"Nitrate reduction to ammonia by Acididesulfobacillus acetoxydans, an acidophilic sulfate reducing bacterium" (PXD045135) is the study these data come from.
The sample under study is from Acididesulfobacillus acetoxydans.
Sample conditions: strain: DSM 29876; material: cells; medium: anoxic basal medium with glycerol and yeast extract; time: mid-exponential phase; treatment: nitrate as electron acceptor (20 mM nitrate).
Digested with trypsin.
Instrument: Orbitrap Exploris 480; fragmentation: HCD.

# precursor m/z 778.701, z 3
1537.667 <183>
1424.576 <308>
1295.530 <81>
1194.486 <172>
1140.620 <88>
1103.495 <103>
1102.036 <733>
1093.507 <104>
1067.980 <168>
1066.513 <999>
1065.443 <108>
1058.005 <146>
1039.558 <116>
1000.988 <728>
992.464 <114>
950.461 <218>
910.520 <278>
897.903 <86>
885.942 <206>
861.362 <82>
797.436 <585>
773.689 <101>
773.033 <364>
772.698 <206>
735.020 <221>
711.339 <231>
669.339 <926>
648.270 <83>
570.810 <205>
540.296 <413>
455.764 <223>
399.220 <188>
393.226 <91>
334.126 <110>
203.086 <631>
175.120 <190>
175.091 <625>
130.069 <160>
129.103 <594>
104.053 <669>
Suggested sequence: MAMTESREEETELKEFFAR
Chance of being right: 99%
Elemental formula: C99H156N26O35S2
Theoretical neutral mass: 2333.0668 Da
Explained intensity: 90%
Bonds covered: 14 of 18
Source protein: Hut operon positive regulatory protein (DEACI_2584, A0A8S0W3V9)
Residues: 15-33
Species: Acididesulfobacillus acetoxydans
Neutral mass: 2333.081 Da
Fragment matches:
1537.667 <183> b13
1424.576 <308> b12
1295.530 <81> b11
1194.486 <172> b10
1140.620 <88> y9
1103.495 <103> unassigned
1102.036 <733> y18^2+
1093.507 <104> y18-NH3^2+
1067.980 <168> unassigned
1066.513 <999> y17^2+
1065.443 <108> b9
1058.005 <146> y17-NH3^2+
1039.558 <116> y8
1000.988 <728> y16^2+
992.464 <114> y16-NH3^2+
950.461 <218> y15^2+
910.520 <278> y7
897.903 <86> b15^2+
885.942 <206> y14^2+
861.362 <82> unassigned
797.436 <585> y6
773.689 <101> unassigned
773.033 <364> prec-NH3^3+
772.698 <206> prec-H2O^3+
735.020 <221> y18^3+
711.339 <231> y17^3+
669.339 <926> y5
648.270 <83> b11^2+
570.810 <205> y9^2+
540.296 <413> y4
455.764 <223> y7^2+
399.220 <188> y6^2+
393.226 <91> y3
334.126 <110> b3
203.086 <631> b2
175.120 <190> y1
175.091 <625> a2
130.069 <160> unassigned
129.103 <594> unassigned
104.053 <669> imm. M